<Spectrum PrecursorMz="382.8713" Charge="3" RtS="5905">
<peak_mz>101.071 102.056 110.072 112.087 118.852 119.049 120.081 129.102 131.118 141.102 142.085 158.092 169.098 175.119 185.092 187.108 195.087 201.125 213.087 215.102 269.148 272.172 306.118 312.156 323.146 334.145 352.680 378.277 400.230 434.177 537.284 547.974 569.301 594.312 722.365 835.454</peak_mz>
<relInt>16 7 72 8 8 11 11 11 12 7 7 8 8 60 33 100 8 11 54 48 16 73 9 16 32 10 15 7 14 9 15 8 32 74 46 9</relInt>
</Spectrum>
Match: PDVIQGHQPR (confidence 0.99)
Modifications: none; Precursor error: -1.8 ppm; Cleavages seen: 8 of 9; Source protein: Ubiquitin-conjugating enzyme E2 J1 (UBE2J1, Q9Y385); Specificity: one end was not made by the enzyme; Stretches of unproven order: P1-D2
Assignments:
  175.12 y1
  272.17 y2
  400.23 y3
  537.28 y4
  269.15 y4^2+
  594.31 y5
  722.37 y6
  835.45 y7
  213.09 b2
  312.16 b3
  158.09 y1-NH3
  185.09 a2
  187.11 internal DV-CO
  195.09 internal GH
  215.10 internal DV
  323.15 internal QGH
  101.07 immonium Q
  110.07 immonium H
  112.09 immonium R-NH3

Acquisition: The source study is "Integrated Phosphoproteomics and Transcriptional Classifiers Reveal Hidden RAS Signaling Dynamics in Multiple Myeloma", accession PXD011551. The sample derives from Homo sapiens. Protein cleavage by trypsin. MS instrument: Q Exactive Plus | fragmentation: HCD.